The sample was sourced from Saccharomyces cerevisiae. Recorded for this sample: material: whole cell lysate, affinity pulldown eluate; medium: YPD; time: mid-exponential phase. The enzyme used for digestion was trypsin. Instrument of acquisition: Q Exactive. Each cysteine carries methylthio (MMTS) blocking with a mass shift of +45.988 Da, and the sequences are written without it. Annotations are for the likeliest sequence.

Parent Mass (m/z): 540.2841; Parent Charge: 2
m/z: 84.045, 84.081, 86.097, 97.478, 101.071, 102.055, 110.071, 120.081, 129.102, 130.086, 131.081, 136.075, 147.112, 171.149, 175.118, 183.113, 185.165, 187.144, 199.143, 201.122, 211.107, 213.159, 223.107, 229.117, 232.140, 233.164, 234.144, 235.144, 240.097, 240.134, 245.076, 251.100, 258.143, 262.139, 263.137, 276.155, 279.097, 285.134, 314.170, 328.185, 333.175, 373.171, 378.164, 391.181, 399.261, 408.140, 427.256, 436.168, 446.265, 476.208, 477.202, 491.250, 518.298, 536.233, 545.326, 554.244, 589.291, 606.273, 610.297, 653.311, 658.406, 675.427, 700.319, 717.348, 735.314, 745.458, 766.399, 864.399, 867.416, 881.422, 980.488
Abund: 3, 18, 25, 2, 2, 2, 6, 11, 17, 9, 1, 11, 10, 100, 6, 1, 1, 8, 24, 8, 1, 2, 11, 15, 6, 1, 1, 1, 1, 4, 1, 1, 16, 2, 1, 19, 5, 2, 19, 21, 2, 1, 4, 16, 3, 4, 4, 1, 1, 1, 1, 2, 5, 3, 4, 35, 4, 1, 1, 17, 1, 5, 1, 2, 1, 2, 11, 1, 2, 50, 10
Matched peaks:
y1 147.11
y2 276.16
y3 391.18
y4 554.24
y5 653.31
y6 766.40
y7 881.42
y8 980.49
b2 199.14
b3 314.17
b4 427.26
y1-H2O 129.10
y1-NH3 130.09
y2-H2O 258.14
y3-H2O 373.17
y4-H2O 536.23
y7-NH3 864.40
a2 171.15
a4 399.26
int LV-CO 185.17
int DL-CO 201.12
int LV 213.16
int DL 229.12
int VY-CO 235.14
int DE 245.08
int YD-CO 251.10
int VY 263.14
int YD 279.10
int VDL 328.19
int VYD 378.16
int YDE 408.14
int DLVY 491.25
imm E-H2O 84.05
imm K-NH3 84.08
imm L/I 86.10
imm E 102.06
imm Y 136.08
Leading candidate: VVDLVYDEK 99%
Modified residues: none; Molecular formula: C49H78N10O17; Calculated monoisotopic mass: 1078.5546 Da; Precursor mass error: -0.9 ppm; Matched intensity: 83%; Bond coverage: 8 of 8; Observed mass: 1078.554 Da; Stretches of unproven order: none